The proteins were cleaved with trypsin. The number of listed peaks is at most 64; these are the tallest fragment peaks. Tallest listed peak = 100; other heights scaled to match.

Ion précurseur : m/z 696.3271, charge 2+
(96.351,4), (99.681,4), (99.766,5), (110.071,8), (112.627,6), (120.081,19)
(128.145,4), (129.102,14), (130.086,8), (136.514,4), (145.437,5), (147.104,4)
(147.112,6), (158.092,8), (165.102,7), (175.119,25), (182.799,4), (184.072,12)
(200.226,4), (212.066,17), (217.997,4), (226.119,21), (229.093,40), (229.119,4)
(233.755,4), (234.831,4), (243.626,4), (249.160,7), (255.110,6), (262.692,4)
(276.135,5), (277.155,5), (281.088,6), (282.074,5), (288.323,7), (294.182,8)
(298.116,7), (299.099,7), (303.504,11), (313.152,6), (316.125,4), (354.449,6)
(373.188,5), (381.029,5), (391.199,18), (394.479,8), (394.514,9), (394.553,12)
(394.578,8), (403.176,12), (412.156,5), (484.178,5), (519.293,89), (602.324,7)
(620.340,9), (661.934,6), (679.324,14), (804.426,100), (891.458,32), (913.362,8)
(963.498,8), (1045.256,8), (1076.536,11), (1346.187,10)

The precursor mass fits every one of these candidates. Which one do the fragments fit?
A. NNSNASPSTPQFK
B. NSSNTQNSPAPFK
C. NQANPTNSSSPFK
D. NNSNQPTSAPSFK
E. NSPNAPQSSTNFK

A - NNSNASPSTPQFK.

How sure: 90%
Identified fragments:
120.081,immonium F
129.102,y1-H2O+
130.086,y1-NH3+
147.112,y1+
212.066,b2-NH3+
226.119,int(PQ)
229.093,b2+
276.135,int(QF)
277.155,y2-NH3+
294.182,y2+
298.116,b3-H2O+
299.099,b3-NH3+
316.125,b3+
373.188,int(PQF)
412.156,b4-H2O+
484.178,b5-NH3+
519.293,y4+
602.324,y5-H2O+
620.340,y5+
804.426,y7+
891.458,y8+
1076.536,y10+